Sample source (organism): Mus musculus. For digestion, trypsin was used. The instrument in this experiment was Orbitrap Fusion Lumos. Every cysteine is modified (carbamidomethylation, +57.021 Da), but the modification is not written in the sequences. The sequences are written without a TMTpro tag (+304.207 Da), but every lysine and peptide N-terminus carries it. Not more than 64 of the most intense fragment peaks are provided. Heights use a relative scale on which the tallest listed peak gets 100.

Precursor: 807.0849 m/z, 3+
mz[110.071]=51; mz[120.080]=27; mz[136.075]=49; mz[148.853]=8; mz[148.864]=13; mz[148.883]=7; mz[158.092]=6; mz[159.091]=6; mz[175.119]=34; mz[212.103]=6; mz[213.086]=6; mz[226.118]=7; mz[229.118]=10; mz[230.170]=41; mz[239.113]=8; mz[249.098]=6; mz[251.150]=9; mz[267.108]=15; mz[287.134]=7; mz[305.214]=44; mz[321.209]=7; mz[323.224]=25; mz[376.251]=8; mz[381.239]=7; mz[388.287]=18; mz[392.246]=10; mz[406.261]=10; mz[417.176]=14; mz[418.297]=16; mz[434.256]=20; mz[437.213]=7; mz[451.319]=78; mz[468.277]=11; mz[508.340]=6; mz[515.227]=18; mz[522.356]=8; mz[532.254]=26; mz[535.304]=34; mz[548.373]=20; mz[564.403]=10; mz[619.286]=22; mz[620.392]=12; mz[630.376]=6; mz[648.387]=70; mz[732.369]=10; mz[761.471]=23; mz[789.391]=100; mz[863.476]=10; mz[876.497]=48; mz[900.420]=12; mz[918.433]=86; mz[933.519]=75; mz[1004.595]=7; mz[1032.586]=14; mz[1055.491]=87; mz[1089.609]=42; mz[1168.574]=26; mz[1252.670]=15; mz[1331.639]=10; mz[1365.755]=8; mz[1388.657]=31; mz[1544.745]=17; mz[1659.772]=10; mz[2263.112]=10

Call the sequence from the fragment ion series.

In neutral form, the 3+ precursor at m/z 807.0849 has a mass of 2418.233 Da.

y ions in order from the C-terminus, measured from water plus a proton (19.018):
y1 175.119: +156.101 = R
y ion 532.254: +357.135 = an unread stretch
y ion 619.286: +87.032 = S
y ion 732.369: +113.083 = L/I
y ion 789.391: +57.022 = G
y ion 918.433: +129.042 = E
y ion 1055.491: +137.058 = H
y ion 1168.574: +113.083 = L/I
y ion 1331.639: +163.065 = Y
y ion 1388.657: +57.018 = G
y ion 1544.745: +156.088 = a gap consistent with R, or G + V
The gap from the last y ion to the whole peptide (MH+) is 874.50, which corresponds to an unread stretch

With a proton (1.007) as the starting point, the b ladder from the N-terminus reads:
b1 434.256: +433.249 = E with the terminal +304.21
b2 535.304: +101.048 = T
b3 648.387: +113.083 = L/I
b4 761.471: +113.084 = L/I

From b 761.471, y 1544.745 and the neutral mass: 114.03 = N

Combined: ETLLN{156.088}GYLHEGLS{357.135}R. These steps give only the mass of each gap. Each L may be isoleucine.

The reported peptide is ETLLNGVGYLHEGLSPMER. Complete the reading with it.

- GV: calculated 156.090, observed 156.088
- PME: calculated 357.136, observed 357.135
Peptide mass: 2418.254 Da (calculated).

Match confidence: probable, 90%
Peak labels:
y1 175.119
y4 532.254
y5 619.286
y6 732.369
y7 789.391
y8 918.433
y9 1055.491
y10 1168.574
y11 1331.639
y12 1388.657
y14 1544.745
b1 434.256
b2 535.304
b3 648.387
b4 761.471
y1-NH3 158.092
y2-NH3 287.134
y4-NH3 515.227
y8-H2O 900.420
b3-H2O 630.376
a1 406.261
a3 620.392
internal HE-CO 239.113
internal HE-H2O 249.098
internal LH 251.150
internal HE 267.108
internal LHEG 437.213
Imm-H 110.071
Imm-Y 136.075
tag ion 305.214